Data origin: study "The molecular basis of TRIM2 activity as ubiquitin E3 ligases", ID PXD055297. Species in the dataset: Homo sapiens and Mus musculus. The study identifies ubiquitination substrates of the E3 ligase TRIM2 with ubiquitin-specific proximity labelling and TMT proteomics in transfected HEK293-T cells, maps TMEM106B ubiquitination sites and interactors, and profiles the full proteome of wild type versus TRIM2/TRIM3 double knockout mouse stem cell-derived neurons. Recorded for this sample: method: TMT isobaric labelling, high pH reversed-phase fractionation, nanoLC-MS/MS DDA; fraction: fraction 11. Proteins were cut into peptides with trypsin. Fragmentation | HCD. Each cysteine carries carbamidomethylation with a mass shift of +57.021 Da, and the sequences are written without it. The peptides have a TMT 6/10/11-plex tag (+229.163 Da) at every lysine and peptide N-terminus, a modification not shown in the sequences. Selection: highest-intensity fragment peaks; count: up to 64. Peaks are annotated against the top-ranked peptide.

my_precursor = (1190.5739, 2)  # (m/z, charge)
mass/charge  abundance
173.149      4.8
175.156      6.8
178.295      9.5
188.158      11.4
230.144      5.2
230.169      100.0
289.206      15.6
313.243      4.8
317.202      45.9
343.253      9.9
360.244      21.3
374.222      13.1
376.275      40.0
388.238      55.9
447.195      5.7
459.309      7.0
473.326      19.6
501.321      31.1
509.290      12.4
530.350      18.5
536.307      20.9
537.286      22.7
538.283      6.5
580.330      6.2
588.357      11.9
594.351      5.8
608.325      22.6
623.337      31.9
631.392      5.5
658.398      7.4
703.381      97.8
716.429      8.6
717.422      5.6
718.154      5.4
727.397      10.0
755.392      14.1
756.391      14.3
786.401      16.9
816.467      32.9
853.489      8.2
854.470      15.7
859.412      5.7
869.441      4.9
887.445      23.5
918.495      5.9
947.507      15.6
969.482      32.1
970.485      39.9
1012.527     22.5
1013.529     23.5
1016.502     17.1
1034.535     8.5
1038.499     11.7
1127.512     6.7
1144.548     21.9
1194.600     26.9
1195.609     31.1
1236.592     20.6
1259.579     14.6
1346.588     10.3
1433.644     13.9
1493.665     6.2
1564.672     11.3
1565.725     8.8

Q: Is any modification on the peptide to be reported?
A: The answer is no.

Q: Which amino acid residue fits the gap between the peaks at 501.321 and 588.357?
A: It works out to 87.036, which fits serine (S) (residue mass 87.032).

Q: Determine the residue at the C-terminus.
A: Residue: lysine (K).

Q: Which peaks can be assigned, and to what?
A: 376.275 [y1]; 536.307 [y2]; 623.337 [y3]; 786.401 [y4]; 887.445 [y5]; 1016.502 [y6]; 1144.548 [y7]; 1259.579 [y8]; 1346.588 [y9]; 1433.644 [y10]; 1564.672 [y11]; 317.202 [b1]; 388.238 [b2]; 501.321 [b3]; 588.357 [b4]; 703.381 [b5]; 816.467 [b6]; 947.507 [b7]; 1034.535 [b8]; 1236.592 [b10]; 869.441 [y5-H2O]; 1127.512 [y7-NH3]; 289.206 [a1]; 360.244 [a2]; 473.326 [a3]; 230.169 [tag ion]

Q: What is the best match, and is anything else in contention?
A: SAISDIMSSDQETYSCK, probability 99%

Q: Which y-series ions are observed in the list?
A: y1, y2, y3, y4, y5, y6, y7, y8, y9, y10 and y11.

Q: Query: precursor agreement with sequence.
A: The calculated m/z equals 1190.5743; accordingly, the error equals -0.3 ppm.

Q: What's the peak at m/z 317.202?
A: The signal at m/z 317.202 is annotated b1: the first residue (S), charge 1+.

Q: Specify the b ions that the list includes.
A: b1, b2, b3, b4, b5, b6, b7, b8 and b10.